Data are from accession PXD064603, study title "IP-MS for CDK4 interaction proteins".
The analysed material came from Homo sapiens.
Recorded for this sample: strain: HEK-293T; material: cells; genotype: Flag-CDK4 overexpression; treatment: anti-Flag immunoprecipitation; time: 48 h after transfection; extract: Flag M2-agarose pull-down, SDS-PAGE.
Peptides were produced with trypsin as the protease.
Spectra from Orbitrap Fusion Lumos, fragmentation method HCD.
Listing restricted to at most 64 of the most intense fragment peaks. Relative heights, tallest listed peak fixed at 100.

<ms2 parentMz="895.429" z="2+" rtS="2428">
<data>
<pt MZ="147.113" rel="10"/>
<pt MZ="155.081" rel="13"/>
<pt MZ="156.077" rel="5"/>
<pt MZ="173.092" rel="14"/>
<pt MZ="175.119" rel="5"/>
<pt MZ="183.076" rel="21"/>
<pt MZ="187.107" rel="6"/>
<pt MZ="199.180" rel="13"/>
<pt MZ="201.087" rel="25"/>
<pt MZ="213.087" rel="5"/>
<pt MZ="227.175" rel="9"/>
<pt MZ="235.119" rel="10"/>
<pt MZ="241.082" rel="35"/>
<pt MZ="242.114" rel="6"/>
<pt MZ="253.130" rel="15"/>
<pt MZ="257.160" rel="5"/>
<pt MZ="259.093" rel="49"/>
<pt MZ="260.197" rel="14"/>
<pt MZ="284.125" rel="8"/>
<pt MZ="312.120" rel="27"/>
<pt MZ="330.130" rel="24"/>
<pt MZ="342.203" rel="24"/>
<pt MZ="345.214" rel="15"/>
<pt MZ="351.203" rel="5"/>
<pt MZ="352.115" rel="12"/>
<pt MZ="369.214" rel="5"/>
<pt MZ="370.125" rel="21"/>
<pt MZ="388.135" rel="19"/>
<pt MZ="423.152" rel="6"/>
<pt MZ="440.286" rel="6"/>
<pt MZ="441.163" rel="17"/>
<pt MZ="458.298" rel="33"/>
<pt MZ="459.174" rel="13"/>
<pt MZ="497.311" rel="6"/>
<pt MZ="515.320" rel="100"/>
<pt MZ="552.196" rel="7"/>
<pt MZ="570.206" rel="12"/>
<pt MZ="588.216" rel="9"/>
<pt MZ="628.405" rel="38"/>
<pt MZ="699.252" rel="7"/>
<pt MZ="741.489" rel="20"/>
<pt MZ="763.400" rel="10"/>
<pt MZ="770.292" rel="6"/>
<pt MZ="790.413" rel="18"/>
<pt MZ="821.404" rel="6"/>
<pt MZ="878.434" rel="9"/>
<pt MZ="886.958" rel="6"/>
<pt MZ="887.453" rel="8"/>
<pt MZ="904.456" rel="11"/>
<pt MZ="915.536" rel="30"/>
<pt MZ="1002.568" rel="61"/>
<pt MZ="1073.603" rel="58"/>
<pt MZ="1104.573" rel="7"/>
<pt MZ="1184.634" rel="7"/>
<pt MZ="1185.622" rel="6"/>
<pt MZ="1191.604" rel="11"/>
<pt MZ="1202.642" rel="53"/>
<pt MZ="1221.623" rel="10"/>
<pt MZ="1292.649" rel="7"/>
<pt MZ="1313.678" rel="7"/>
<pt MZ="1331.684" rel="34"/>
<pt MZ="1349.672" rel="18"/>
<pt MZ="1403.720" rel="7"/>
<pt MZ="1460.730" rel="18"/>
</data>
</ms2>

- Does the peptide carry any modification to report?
  Yes. Modification(s): propionamide on C9.

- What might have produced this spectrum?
  EAEEEEASC[Propionamide]LLGPTLK
Reliability: 0.90

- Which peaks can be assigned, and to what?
    147.11 y1
  260.20 y2
  458.30 y4
  515.32 y5
  628.41 y6
  741.49 y7
  915.54 y8
  1002.57 y9
  1073.60 y10
  1202.64 y11
  1331.68 y12
  1460.73 y13
  201.09 b2
  330.13 b3
  459.17 b4
  588.22 b5
  440.29 y4-18
  497.31 y5-18
  1184.63 y11-18
  1185.62 y11-17
  1313.68 y12-18
  183.08 b2-18
  312.12 b3-18
  441.16 b4-18
  570.21 b5-18
  699.25 b6-18
  770.29 b7-18
  173.09 a2
  155.08 GP internal
  199.18 LL-28 internal
  227.18 LL internal
  241.08 EE-18 internal
  259.09 EE internal
  369.21 LGPT internal
  370.13 EEE-18 internal
  388.14 EEE internal

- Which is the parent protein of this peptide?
  Taperin (TPRN, Q4KMQ1), residues 528 to 543.

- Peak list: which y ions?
  y1, y2, y4, y5, y6, y7, y8, y9, y10, y11, y12 and y13.

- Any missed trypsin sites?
  It has none.

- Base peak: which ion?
  The ion at m/z 515.320 is y5, corresponding to the last 5 residues (GPTLK), charge 1+.